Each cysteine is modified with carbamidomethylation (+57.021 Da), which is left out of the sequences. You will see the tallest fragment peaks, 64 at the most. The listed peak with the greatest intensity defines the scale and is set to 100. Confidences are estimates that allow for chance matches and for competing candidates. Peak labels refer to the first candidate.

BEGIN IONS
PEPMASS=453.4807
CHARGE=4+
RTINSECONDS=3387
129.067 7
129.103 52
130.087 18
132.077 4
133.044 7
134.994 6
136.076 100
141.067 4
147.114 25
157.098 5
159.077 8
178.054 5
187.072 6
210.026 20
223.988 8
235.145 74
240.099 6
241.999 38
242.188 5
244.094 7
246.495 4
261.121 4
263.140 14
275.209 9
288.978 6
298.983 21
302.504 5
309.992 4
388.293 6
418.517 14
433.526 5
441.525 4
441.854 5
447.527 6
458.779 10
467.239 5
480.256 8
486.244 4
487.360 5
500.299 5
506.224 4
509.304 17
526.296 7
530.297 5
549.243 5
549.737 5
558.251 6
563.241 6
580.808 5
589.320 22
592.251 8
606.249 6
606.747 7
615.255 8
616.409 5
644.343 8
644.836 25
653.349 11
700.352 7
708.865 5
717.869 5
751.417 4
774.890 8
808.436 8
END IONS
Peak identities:
- 129.103: y1-H2O
- 130.087: y1-NH3
- 133.044: immonium C(cam)
- 136.076: immonium Y
- 141.067: int TG-H2O
- 147.114: y1
- 157.098: int VG
- 159.077: int TG
- 187.072: int GE
- 235.145: a2
- 242.188: int LK
- 244.094: int GGE
- 263.140: b2
- 275.209: y2
- 388.293: y3
- 458.779: y8++
- 487.360: y4
- 500.299: y9-H2O++
- 506.224: b5
- 509.304: y9++
- 580.808: y10-NH3++
- 589.320: y10++
- 616.409: y5
- 644.343: y11-H2O++
- 644.836: y11-NH3++
- 653.349: y11++
- 708.865: y12-H2O++
- 717.869: y12++
- 774.890: y14++
Leading candidate: YVGGEQCTGDKEVLKK - secure, 99%
PTMs: only the fixed ones
Precursor error: +0.3 ppm
Bonds covered: 11 of 15

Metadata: Peptides were generated by digestion with trypsin. MS/MS acquired on Q Exactive.